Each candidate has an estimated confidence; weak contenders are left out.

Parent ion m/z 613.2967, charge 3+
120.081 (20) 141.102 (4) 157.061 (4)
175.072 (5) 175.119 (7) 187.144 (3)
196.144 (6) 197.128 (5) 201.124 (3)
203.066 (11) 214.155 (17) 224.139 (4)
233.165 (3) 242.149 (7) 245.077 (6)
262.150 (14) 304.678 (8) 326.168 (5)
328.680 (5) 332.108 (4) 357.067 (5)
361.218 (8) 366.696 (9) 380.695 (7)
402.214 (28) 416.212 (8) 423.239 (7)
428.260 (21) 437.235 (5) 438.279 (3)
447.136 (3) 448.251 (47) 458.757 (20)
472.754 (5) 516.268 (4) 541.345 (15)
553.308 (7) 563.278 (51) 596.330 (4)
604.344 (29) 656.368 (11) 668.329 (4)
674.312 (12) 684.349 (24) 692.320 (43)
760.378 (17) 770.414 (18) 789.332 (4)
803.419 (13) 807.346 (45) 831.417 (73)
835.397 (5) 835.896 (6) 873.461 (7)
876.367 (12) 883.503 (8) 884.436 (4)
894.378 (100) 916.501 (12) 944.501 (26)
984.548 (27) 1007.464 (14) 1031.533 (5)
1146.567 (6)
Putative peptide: APLRDMFLSDEDSVSR
Estimated confidence: 0.99
PTMs: none
Formula: C77H124N22O28S
Monoisotopic mass: 1836.8676 Da
Share of listed intensity explained: 68%
Organism: Homo sapiens
Measured neutral mass: 1836.868 Da
Order not fixed by the main ion series: A1-P2, L3-R4
Matched peaks:
120.081 (20)(Imm-F) 141.102 (4)(a2) 157.061 (4)(n/a)
175.072 (5)(int. SD-CO) 175.119 (7)(y1) 187.144 (3)(n/a)
196.144 (6)(n/a) 197.128 (5)(n/a) 201.124 (3)(int. LS)
203.066 (11)(int. SD) 214.155 (17)(n/a) 224.139 (4)(n/a)
233.165 (3)(n/a) 242.149 (7)(n/a) 245.077 (6)(int. DE)
262.150 (14)(y2) 304.678 (8)(n/a) 326.168 (5)(n/a)
328.680 (5)(n/a) 332.108 (4)(int. SDE) 357.067 (5)(n/a)
361.218 (8)(y3) 366.696 (9)(n/a) 380.695 (7)(n/a)
402.214 (28)(n/a) 416.212 (8)(b7^2) 423.239 (7)(n/a)
428.260 (21)(n/a) 437.235 (5)(n/a) 438.279 (3)(b4)
447.136 (3)(int. SDED) 448.251 (47)(y4) 458.757 (20)(n/a)
472.754 (5)(b8^2) 516.268 (4)(b9^2) 541.345 (15)(n/a)
553.308 (7)(b5) 563.278 (51)(y5) 596.330 (4)(n/a)
604.344 (29)(n/a) 656.368 (11)(n/a) 668.329 (4)(n/a)
674.312 (12)(y6-H2O) 684.349 (24)(b6) 692.320 (43)(y6)
760.378 (17)(int. PLRDMF) 770.414 (18)(n/a) 789.332 (4)(y7-H2O)
803.419 (13)(a7) 807.346 (45)(y7) 831.417 (73)(b7)
835.397 (5)(y14^2) 835.896 (6)(y14^2 M+1) 873.461 (7)(n/a)
876.367 (12)(y8-H2O) 883.503 (8)(n/a) 884.436 (4)(n/a)
894.378 (100)(y8) 916.501 (12)(a8) 944.501 (26)(b8)
984.548 (27)(n/a) 1007.464 (14)(y9) 1031.533 (5)(b9)
1146.567 (6)(b10)

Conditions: Origin (species): Homo sapiens. The protease used was trypsin. Fragmentation by HCD.